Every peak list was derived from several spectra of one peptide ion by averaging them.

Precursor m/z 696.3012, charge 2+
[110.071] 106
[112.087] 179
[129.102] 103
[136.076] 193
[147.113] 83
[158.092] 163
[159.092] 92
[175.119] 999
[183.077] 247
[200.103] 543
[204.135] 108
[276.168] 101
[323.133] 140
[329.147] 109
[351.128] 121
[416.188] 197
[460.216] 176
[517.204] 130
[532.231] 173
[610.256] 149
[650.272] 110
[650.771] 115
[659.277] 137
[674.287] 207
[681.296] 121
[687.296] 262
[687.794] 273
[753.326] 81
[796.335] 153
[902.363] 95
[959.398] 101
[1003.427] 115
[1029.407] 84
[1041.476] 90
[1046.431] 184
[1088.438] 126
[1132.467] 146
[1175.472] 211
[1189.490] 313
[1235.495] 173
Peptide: AQESYWAGNSTR with a sodium ion in place of a proton (+21.982 Da); the site is not settled (0.90)
Species: Escherichia coli
Fragment assignments: 175.119 -> y1, 276.168 -> y2, 1041.476 -> y9, 200.103 -> b2, 351.128 -> b3, 1029.407 -> b9, 158.092 -> y1-NH3, 460.216 -> y4-NH3, 1175.472 -> y10-NH3, 183.077 -> b2-NH3, 323.133 -> a3, 687.296 -> parent-H2O(2+), 687.794 -> parent-NH3(2+), 112.087 -> immonium R-NH3, 136.076 -> immonium Y, 159.092 -> immonium W

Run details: Source species: Escherichia coli. These are HCD spectra.